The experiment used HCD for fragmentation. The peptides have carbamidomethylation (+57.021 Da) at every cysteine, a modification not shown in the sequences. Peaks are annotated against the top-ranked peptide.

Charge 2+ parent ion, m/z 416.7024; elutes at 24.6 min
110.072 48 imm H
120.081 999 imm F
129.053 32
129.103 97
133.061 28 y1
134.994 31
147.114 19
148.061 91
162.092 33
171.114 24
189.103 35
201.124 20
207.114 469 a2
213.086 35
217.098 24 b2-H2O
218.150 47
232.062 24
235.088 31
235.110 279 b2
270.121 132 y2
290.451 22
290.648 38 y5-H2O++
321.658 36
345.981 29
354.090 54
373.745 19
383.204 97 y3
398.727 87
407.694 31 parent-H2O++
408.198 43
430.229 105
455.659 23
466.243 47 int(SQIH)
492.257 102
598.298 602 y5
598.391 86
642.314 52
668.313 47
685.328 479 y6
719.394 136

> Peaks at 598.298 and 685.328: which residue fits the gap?
A difference of 87.030 is observed; it matches serine (S), residue mass 87.032.

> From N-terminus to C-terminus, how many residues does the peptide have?
7 residues long.

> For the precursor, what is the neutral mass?
The value is 831.390 Da, the product of (m/z − 1.00728) and 2.

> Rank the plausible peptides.
FSSQIHN, 95%

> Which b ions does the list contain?
b2.

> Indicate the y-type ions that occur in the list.
y1, y2, y3, y5 and y6.